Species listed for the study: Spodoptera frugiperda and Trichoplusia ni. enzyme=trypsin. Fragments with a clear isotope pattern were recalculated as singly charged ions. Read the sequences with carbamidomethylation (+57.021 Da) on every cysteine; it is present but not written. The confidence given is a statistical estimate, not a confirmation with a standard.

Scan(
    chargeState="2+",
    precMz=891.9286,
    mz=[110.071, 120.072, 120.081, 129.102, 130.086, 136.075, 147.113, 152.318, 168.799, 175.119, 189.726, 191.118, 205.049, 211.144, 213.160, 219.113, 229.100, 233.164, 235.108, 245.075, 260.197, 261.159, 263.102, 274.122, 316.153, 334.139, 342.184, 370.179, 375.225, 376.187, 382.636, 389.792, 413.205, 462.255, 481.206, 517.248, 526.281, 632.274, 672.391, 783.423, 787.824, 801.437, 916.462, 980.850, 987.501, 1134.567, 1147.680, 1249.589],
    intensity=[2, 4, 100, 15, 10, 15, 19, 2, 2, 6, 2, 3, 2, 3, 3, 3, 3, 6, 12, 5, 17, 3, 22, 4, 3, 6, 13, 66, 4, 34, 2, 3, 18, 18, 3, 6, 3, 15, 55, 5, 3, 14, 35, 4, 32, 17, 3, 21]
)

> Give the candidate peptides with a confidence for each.
CLLFDFADEPLSDLK
P(correct): 90%

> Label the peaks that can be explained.
imm F: 120.081
y1-H2O: 129.102
y1-NH3: 130.086
y1: 147.113
int(FA-CO): 191.118
int(PL): 211.144
int(FA): 219.113
int(LF-CO): 233.164
int(FD-CO): 235.108
int(DE): 245.075
y2: 260.197
int(LF): 261.159
int(FD): 263.102
b2: 274.122
int(DFA): 334.139
y3: 375.225
int(LFD): 376.187
int(PLSD): 413.205
y4: 462.255
int(FDFA): 481.206
y6: 672.391
y7-H2O: 783.423
y7: 801.437
y8: 916.462
y9: 987.501
y10: 1134.567
y11: 1249.589

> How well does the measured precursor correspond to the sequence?
-6.7 ppm, based on a calculated m/z of 891.9346.

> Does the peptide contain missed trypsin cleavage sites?
It has none.

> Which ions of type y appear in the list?
y1, y2, y3, y4, y6, y7, y8, y9, y10 and y11.